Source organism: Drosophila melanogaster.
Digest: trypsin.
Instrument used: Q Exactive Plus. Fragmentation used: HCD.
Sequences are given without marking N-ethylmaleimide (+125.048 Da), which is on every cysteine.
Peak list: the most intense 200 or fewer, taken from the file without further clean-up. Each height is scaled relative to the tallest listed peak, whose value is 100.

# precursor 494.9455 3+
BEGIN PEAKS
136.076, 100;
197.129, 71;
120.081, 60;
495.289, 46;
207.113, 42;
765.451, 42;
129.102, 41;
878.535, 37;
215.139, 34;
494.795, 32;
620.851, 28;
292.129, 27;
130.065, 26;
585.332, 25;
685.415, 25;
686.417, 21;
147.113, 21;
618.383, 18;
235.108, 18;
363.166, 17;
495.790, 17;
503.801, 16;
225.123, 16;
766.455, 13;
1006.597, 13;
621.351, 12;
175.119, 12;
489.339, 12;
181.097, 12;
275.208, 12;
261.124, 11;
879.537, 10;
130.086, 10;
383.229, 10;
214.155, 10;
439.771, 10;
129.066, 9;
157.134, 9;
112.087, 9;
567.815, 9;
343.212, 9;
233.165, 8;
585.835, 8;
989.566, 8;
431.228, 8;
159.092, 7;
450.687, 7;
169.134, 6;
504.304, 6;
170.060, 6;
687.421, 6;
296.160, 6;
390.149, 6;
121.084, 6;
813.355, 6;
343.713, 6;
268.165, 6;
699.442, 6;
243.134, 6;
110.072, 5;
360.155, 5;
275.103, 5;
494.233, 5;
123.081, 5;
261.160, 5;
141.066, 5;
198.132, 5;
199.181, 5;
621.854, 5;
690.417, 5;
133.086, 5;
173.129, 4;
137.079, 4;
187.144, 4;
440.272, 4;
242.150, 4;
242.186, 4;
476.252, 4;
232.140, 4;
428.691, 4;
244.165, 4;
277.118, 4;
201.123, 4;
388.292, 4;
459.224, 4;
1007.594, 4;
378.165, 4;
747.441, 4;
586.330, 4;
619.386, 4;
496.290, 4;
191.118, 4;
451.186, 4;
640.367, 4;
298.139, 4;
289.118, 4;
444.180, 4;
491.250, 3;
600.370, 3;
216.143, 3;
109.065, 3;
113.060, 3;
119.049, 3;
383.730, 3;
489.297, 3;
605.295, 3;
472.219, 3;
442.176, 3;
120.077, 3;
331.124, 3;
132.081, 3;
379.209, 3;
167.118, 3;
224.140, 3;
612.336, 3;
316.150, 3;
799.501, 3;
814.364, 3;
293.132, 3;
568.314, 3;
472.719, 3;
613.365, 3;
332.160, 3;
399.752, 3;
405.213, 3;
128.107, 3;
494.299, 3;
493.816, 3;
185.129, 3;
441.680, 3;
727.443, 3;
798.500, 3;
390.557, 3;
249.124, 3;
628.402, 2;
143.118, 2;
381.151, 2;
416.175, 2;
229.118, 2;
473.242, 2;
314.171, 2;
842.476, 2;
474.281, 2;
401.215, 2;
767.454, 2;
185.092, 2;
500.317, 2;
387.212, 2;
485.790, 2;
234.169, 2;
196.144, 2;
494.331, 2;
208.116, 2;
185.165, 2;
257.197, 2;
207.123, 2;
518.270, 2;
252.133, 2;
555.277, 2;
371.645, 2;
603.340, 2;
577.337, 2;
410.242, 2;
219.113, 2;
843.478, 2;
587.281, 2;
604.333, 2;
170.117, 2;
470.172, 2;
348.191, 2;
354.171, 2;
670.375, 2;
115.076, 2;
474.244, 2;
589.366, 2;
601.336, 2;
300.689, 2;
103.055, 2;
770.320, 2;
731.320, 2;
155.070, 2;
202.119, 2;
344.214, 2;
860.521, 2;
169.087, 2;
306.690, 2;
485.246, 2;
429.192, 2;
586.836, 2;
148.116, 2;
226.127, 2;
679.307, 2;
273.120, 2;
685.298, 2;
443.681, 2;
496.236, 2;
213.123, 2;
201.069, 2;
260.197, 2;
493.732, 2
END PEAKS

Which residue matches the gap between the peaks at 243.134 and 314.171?
The difference is 71.037, which corresponds to alanine (A), residue mass 71.037.

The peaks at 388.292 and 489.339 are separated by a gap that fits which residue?
The interval measures 101.047 and matches threonine (T), residue mass 101.048.

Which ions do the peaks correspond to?
  147.113 y_1 +K
  275.208 y_2 +K
  388.292 y_3 +L
  489.339 y_4 +T
  618.383 y_5 +E
  765.451 y_6 +F
  383.229 y_6^2+
  878.535 y_7 +I
  439.771 y_7^2+
  1006.597 y_8 +Q
  503.801 y_8^2+
  585.332 y_9^2+ +Y
  390.557 y_9^3+
  620.851 y_10^2+ +A
  243.134 b_2 +EL
  314.171 b_3 +A
  605.295 b_5 +YQ
  129.102 y_1-H2O
  130.086 y_1-NH3
  257.197 y_2-H2O
  600.370 y_5-H2O
  300.689 y_5-H2O^2+
  747.441 y_6-H2O
  860.521 y_7-H2O
  989.566 y_8-NH3
  612.336 y_10-NH3^2+
  225.123 b_2-H2O
  296.160 b_3-H2O
  459.224 b_4-H2O
  587.281 b_5-H2O
  215.139 a_2
  157.134 int(LA-CO)
  185.129 int(LA)
  207.113 int(AY-CO)
  214.155 int(QI-CO)
  233.165 int(IF-CO)
  235.108 int(AY)
  242.150 int(QI)
  242.186 int(LK)
  249.124 int(FE-CO)
  261.160 int(IF)
  277.118 int(FE)
  292.129 int(YQ)
  348.191 int(LAY)
  360.155 int(FET-H2O)
  363.166 int(AYQ)
  378.165 int(FET)
  405.213 int(YQI)
  476.252 int(LAYQ)
  491.250 int(IFET)
  120.081 imm(F)
  136.076 imm(Y)
  121.084 imm(F) M+1
  137.079 imm(Y) M+1
  148.116 y_1 M+1
  208.116 int(AY-CO) M+1
  216.143 a_2 M+1
  226.127 b_2-H2O M+1
  234.169 int(IF-CO) M+1
  293.132 int(YQ) M+1
  383.730 y_6^2+ M+1
  440.272 y_7^2+ M+1
  504.304 y_8^2+ M+1
  585.835 y_9^2+ M+1
  619.386 y_5 M+1
  621.351 y_10^2+ M+1
  621.854 y_10^2+ M+2
  766.455 y_6 M+1
  767.454 y_6 M+2
  879.537 y_7 M+1
  1007.594 y_8 M+1

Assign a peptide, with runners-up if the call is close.
ELAYQIFETLKK - firm